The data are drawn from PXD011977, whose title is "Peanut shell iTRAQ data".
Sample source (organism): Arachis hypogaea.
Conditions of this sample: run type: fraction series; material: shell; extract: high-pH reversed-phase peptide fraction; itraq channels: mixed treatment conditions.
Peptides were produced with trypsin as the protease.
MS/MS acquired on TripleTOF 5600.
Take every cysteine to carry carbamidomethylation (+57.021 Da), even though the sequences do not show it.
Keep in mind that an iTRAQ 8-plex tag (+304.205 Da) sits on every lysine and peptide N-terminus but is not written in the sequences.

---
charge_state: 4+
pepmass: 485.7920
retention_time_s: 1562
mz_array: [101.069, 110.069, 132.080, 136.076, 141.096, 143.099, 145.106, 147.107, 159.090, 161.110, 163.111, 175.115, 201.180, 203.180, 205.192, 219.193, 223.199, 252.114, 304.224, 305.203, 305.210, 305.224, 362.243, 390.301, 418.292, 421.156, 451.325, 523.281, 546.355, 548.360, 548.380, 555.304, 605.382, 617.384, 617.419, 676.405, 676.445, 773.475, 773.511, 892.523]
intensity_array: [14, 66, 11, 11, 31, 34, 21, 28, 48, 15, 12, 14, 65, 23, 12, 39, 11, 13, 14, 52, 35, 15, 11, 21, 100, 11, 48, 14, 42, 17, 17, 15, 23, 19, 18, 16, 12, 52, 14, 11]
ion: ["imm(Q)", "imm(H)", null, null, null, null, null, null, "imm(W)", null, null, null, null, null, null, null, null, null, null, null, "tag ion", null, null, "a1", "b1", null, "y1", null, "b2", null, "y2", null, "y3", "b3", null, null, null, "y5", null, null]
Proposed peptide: LQALWNHPAGPK (very strong, 99%)
Formula: C76[13C]14H142N24[15N]2O21 | Calculated mass: 1939.1253 Da | Backbone bonds with an ion: 7 of 11 | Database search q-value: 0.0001 | Order taken from the database: L4-H7, P8-A9